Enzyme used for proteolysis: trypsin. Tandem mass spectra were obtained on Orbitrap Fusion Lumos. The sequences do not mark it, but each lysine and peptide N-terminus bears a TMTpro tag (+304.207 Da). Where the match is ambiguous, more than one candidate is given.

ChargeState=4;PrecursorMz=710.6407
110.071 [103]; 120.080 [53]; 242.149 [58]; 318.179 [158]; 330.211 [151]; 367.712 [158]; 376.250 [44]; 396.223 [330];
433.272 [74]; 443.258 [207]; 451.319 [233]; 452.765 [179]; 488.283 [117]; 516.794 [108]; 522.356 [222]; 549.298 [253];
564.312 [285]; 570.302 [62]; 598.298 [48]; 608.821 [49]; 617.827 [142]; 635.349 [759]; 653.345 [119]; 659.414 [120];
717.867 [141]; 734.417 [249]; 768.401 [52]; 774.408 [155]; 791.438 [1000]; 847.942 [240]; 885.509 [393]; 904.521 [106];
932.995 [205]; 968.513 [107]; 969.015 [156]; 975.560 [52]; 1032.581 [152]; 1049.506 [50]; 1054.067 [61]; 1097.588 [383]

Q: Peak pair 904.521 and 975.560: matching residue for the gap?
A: The observed gap, 71.039, agrees with the residue mass of alanine (A), 71.037.

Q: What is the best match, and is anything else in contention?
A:
- AGMAVGLAGLFIEAHPDPEHAK | 0.99

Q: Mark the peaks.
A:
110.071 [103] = H immonium; 120.080 [53] = F immonium; 242.149 [58] = GLA internal; 318.179 [158] = GLF internal; 330.211 [151] = y3++; 367.712 [158] = ?; 376.250 [44] = b1; 396.223 [330] = ?;
433.272 [74] = b2; 443.258 [207] = y5++; 451.319 [233] = y1; 452.765 [179] = ?; 488.283 [117] = ?; 516.794 [108] = ?; 522.356 [222] = y2; 549.298 [253] = y7++;
564.312 [285] = b3; 570.302 [62] = ?; 598.298 [48] = ?; 608.821 [49] = y8-H2O++; 617.827 [142] = y8++; 635.349 [759] = b4; 653.345 [119] = y9++; 659.414 [120] = y3;
717.867 [141] = y10++; 734.417 [249] = b5; 768.401 [52] = ?; 774.408 [155] = y11++; 791.438 [1000] = b6; 847.942 [240] = y12++; 885.509 [393] = y5; 904.521 [106] = b7;
932.995 [205] = y14++; 968.513 [107] = y15++; 969.015 [156] = b17-H2O++; 975.560 [52] = b8; 1032.581 [152] = b9; 1049.506 [50] = ?; 1054.067 [61] = ?; 1097.588 [383] = y7